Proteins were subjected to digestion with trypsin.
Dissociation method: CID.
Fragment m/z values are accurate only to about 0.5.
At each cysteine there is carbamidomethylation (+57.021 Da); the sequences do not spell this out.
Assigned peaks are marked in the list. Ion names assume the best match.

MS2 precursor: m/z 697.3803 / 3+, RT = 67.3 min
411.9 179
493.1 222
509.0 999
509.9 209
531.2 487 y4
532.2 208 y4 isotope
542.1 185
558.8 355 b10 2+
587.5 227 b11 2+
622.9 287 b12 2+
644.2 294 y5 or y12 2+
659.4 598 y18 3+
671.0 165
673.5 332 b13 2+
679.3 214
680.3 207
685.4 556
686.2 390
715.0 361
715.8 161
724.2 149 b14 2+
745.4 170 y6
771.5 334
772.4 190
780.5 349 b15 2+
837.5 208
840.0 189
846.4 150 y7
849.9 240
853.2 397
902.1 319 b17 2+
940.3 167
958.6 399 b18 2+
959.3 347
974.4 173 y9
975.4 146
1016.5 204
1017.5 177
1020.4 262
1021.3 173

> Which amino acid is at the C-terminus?
Arginine [R].

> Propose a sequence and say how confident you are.
1. DRPFVTSSIIGATTLDQLR: 99%

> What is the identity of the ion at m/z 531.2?
m/z 531.2 is identified as y4, representing the last 4 residues (DQLR), charge 1+.

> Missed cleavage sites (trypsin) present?
None.